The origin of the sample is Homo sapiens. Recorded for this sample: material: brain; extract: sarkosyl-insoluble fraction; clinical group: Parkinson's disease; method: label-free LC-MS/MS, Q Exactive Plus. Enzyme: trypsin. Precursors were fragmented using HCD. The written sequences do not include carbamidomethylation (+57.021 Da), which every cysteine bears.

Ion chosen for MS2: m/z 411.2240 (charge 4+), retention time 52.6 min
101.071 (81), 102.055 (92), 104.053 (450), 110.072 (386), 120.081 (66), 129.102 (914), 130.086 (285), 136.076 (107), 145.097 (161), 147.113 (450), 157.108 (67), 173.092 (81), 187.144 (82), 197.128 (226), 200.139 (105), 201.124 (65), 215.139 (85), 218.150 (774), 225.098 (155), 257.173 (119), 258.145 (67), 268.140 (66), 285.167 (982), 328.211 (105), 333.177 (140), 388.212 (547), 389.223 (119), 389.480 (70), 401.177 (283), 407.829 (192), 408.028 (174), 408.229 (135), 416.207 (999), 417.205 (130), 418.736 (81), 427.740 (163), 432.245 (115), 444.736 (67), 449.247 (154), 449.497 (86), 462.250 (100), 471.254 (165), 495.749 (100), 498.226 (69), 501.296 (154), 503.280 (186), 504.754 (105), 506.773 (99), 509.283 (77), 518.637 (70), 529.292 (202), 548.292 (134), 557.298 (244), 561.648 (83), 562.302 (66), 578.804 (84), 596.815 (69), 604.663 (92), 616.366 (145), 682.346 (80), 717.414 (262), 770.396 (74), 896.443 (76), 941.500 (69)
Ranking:
- RQMLTASHTLAVDAK, 0.99
Molecular formula: C69H120N22O22S
Calculated mass: 1640.8668 Da
Precursor mass error: +0.0 ppm
Intensity explained: 78%
Backbone bonds with an ion: 13 of 14
From protein: Protein-tyrosine kinase 2-beta (PTK2B, Q14289)
Order not fixed by the main ion series: R1-Q2
Interpreted peaks: [(101.071, "Imm-Q"), (104.053, "Imm-M"), (110.072, "Imm-H"), (129.102, "y(1)-H2O"), (130.086, "y(1)-NH3"), (145.097, "TA-CO internal"), (147.113, "y(1)"), (173.092, "TA internal"), (187.144, "LT-CO internal"), (197.128, "LT-H2O internal"), (200.139, "y(2)-H2O"), (201.124, "y(2)-NH3"), (215.139, "LT internal"), (218.150, "y(2)"), (225.098, "SH internal"), (257.173, "a(2)"), (268.140, "b(2)-NH3"), (285.167, "b(2)"), (333.177, "y(3)"), (388.212, "a(3)"), (416.207, "b(3)"), (418.736, "y(8)-H2O(2+)"), (427.740, "y(8)(2+)"), (432.245, "y(4)"), (462.250, "y(9)-H2O(2+)"), (471.254, "y(9)(2+)"), (501.296, "a(4)"), (503.280, "y(5)"), (504.754, "b(9)-H2O(2+)"), (506.773, "y(10)(2+)"), (529.292, "b(4)"), (548.292, "y(11)-H2O(2+)"), (557.298, "y(11)(2+)"), (596.815, "b(11)-H2O(2+)"), (616.366, "y(6)"), (717.414, "y(7)"), (770.396, "b(7)-H2O"), (941.500, "y(9)")]